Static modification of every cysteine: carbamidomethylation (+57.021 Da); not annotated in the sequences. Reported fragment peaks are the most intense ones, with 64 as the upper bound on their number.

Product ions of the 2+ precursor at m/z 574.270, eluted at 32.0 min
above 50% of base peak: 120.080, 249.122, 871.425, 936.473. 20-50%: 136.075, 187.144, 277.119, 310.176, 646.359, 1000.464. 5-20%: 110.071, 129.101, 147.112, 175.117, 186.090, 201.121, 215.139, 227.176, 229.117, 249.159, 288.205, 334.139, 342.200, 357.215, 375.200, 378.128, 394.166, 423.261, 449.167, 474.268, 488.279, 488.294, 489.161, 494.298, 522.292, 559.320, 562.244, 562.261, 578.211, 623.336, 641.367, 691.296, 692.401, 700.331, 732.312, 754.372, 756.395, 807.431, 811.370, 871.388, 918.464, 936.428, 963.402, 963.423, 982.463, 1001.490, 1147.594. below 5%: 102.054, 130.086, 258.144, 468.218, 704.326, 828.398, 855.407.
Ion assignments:
m/z 102.054: imm. E
m/z 120.080: imm. F
m/z 129.101: y1-H2O
m/z 130.086: y1-NH3
m/z 136.075: imm. Y
m/z 147.112: y1
m/z 249.122: a2
m/z 277.119: b2
m/z 310.176: y2
m/z 334.139: DFA internal
m/z 378.128: DDF internal
m/z 423.261: y3
m/z 449.167: DDFA internal
m/z 489.161: b4-H2O
m/z 494.298: y4
m/z 641.367: y5
m/z 756.395: y6
m/z 871.425: y7
m/z 1000.464: y8
Assignment: FEDDFALYK
How sure: 99%
Runners-up: none
Calculated mass: 1146.5233 Da | Backbone bonds with an ion: 8 of 8 | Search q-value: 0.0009 | From protein: Protein disulfide-isomerase (PDIA3_1, A0A6A5D1X8) | Organism: Schistosoma haematobium | Precursor neutral mass: 1146.525 Da | Order not fixed by the main ion series: none

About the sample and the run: Species sampled: Schistosoma haematobium. Adult/egg ES from 72 h serum-free Basch culture, tegument by freeze/thaw/vortex, SEA by urea/SDS lysis; OFFGEL fractionation (24 fractions) or in-solution trypsin digest; C18 nanoLC, TripleTOF 5600 DDA (IDA, top 20). Sample conditions: strain: Egyptian strain. Proteolysis: trypsin. Recorded on TripleTOF 5600.